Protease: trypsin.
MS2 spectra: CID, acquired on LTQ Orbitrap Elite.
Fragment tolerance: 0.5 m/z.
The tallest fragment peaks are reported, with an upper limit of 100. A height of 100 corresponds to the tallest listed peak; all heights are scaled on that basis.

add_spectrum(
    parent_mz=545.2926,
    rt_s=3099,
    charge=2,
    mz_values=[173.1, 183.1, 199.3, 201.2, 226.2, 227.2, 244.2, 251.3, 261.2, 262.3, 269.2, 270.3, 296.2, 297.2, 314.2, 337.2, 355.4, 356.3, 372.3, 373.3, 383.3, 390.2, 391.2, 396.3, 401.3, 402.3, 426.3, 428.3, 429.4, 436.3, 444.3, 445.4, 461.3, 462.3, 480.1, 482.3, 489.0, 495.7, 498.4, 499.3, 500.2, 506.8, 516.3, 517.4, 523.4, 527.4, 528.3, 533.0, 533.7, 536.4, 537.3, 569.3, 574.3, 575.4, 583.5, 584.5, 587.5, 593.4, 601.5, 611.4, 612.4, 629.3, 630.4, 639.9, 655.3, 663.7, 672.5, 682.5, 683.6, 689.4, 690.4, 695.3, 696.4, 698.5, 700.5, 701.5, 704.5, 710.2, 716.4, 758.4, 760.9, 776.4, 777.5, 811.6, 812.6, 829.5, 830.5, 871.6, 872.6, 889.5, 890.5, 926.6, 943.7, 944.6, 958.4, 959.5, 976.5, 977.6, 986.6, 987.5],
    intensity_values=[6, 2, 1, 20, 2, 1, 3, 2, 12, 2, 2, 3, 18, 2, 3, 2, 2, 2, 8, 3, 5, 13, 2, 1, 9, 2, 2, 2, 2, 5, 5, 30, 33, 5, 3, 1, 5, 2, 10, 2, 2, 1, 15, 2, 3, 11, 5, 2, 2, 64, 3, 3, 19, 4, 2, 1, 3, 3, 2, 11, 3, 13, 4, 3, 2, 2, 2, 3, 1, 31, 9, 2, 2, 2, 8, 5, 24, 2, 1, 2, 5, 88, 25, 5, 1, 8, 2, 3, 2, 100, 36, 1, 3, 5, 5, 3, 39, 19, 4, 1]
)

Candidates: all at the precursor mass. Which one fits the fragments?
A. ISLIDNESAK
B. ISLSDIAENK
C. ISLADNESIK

B fits best. Matched b and y ion counts: 10 for A, 18 for B and 10 for C.

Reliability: high, 99%
Ion assignments: 889.5 [y8] | 776.4 [y7] | 536.4 [precursor-H2O++] | 976.5 [y9] | 890.5 [y8 M+1] | 461.3 [y4] | 689.4 [y6] | 445.4 [y8++] | 777.5 [y7 M+1] | 201.2 [b2] | 977.6 [y9 M+1] | 574.3 [y5] | 296.2 [b3-H2O] | 516.3 [b5] | 629.3 [b6] | 390.2 [y3] | 261.2 [y2] | 611.4 [b6-H2O] | 498.4 [b5-H2O] | 401.3 [b4] | 690.4 [y6 M+1] | 700.5 [b7] | 829.5 [b8] | 372.3 [y3-H2O] | 173.1 [a2] | 462.3 [y4 M+1] | 383.3 [b4-H2O] | 444.3 [y4-NH3] | 958.4 [y9-H2O] | 701.5 [b7 M+1] | 575.4 [y5 M+1] | 630.4 [b6 M+1] | 943.7 [b9] | 314.2 [b3] | 871.6 [y8-H2O] | 682.5 [b7-H2O] | 244.2 [y2-NH3] | 612.4 [b6-H2O M+1] | 183.1 [b2-H2O] | 517.4 [b5 M+1] | 391.2 [y3 M+1] | 402.3 [b4 M+1] | 830.5 [b8 M+1] | 499.3 [b5-H2O M+1] | 872.6 [y8-H2O M+1] | 683.6 [b7-H2O M+1]